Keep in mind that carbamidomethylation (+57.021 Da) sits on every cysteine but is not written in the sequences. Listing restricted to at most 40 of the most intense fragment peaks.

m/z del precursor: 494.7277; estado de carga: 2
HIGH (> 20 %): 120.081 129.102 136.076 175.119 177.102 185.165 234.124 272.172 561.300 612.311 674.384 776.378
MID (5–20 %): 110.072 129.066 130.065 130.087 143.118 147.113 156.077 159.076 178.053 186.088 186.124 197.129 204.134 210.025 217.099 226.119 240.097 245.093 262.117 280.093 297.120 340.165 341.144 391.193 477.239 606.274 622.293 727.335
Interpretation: NFDPQDPR, fairly confident
Modified residues: none; Chemical formula: C42H61N13O15; Theoretical neutral mass: 987.4410 Da; Precursor mass error: -0.2 ppm; Share of listed intensity explained: 39%; Bonds covered: 4 of 7; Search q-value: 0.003; From protein: CREG-like beta-barrel domain-containing protein (GEV33_013651, A0A8J6H6S5); Protein's organism: Tenebrio molitor
Labelled peaks:
120.081,immonium F
175.119,y1
234.124,a2
245.093,b2-NH3
262.117,b2
272.172,y2
341.144,internal DPQ
612.311,y5
727.335,y6

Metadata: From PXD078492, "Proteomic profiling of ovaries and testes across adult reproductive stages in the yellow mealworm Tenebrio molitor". The specimen is from Tenebrio molitor. The study profiles the proteomes of adult yellow mealworm gonads to follow reproductive ageing. Ovaries and testes were taken from one eclosion cohort at 1, 20 and 50 days after eclosion: newly emerged adults, peak oviposition and post-peak. Conditions of this sample: material: ovary; time: 1 days post-eclosion. Protease for the digest: trypsin. Recorded with HCD fragmentation (instrument: Q Exactive HF).